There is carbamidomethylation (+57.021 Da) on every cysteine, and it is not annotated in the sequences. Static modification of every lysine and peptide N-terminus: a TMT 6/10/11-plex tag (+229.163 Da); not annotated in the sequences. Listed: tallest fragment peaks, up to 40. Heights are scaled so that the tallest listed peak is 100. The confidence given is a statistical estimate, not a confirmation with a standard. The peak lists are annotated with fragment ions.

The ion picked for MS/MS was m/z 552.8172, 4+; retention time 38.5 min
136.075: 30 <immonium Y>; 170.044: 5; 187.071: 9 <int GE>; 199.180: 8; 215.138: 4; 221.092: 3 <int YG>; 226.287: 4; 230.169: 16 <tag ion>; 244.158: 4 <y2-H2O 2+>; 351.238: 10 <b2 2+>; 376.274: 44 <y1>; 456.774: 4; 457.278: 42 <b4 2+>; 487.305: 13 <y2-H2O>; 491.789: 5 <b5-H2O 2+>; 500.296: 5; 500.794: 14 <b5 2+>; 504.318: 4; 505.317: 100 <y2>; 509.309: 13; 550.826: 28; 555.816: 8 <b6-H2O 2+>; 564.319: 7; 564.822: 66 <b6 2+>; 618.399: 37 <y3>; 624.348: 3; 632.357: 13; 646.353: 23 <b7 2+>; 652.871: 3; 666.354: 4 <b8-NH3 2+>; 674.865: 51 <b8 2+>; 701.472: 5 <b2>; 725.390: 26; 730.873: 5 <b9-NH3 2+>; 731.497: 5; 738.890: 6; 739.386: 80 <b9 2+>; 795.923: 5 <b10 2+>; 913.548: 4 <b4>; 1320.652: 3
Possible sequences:
#1 KNPDSQYGELIEK (confidence 99%)
Mods: only the fixed ones
Molecular formula: C90[13C]12H165N20[15N]3O30
Monoisotopic mass: 2207.2406 Da
Mass error: -0.4 ppm
Share of listed intensity explained: 80%
Cleavages seen: 10 of 12
Protein match: UMP-CMP kinase (CMPK1, P30085)
Neutral mass: 2207.240 Da

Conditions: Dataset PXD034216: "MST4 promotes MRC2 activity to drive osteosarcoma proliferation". The sample material stems from Homo sapiens. Sample conditions: strain: SaOS-2; material: osteosarcoma cells; tmt mix: MST4 overexpression and empty vector control, three replicates each. Digestion protease: trypsin. The instrument in this experiment was Orbitrap Fusion; ions were fragmented by HCD.